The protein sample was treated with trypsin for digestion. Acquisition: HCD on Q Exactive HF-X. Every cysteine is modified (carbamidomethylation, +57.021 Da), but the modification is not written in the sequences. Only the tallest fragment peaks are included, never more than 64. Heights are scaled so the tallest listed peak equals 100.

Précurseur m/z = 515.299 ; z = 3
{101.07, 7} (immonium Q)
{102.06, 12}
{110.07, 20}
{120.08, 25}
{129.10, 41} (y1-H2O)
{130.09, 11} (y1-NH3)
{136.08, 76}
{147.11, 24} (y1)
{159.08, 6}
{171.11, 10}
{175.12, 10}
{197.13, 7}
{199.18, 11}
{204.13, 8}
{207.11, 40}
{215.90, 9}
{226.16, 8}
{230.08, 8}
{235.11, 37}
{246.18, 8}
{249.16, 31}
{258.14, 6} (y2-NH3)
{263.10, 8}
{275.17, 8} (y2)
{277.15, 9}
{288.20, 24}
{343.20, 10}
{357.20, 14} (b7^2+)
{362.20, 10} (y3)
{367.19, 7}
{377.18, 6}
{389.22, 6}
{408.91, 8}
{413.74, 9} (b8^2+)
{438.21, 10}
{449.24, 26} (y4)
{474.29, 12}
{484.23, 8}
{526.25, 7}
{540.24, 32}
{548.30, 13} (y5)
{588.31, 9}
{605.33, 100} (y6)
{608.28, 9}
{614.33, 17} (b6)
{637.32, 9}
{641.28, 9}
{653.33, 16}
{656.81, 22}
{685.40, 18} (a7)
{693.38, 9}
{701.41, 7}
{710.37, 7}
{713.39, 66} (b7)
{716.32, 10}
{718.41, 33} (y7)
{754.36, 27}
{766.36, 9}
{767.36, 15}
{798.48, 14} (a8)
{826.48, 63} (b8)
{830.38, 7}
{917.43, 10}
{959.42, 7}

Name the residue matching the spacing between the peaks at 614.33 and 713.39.
The observed gap, 99.06, agrees with the residue mass of valine (V), 99.07.

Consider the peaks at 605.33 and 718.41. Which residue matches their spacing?
Delta = 113.08; match: leucine or isoleucine (L/I) (residue mass 113.08).

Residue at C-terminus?
It is lysine (K).

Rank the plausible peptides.
1) TTRPTGVLLGVSSQK, probability 0.99
Further peaks fit a co-eluting peptide: KPYPDDENLVEVK (3+, m/z 515.93): b2 226.16, y2 246.18, b3 389.22, y4 474.29, b6 716.32, b8 959.42